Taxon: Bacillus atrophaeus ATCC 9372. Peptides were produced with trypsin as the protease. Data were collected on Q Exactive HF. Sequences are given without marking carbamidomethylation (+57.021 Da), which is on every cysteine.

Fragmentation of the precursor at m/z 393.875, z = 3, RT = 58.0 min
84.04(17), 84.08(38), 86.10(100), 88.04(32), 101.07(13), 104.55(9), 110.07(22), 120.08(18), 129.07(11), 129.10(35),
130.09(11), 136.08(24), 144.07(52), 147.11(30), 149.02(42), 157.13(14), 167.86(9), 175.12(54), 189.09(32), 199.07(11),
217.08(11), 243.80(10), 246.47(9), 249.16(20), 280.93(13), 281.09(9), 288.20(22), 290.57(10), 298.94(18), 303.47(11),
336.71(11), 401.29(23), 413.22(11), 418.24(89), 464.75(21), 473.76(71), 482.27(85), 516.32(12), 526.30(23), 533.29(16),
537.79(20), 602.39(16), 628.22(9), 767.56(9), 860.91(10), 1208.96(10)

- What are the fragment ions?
  175.12 y1 +R
288.20 y2 +L
401.29 y3 +L
516.32 y4 +D
336.71 y5^2 +R
418.24 y6^2 +Y
482.27 y7^2 +Q
217.08 b2 +DT
473.76 y7-17^2
199.07 b2-18
88.04 a1
189.09 a2
84.04 imm(Q-17)
86.10 imm(L/I)
101.07 imm(Q)
136.08 imm(Y)

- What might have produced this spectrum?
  {"DTQYRDLLR": "secure, 99%"}

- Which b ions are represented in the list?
  b2.

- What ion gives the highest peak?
  At m/z 86.10: imm(L/I), corresponding to the immonium ion of leucine or isoleucine.

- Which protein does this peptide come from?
  CotJC protein (BATR1942_10415, A0ABM5LYM1), residues 53 to 61.

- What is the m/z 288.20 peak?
  The ion observed at m/z 288.20 is y2. It represents the last 2 residues (LR), charge 1+.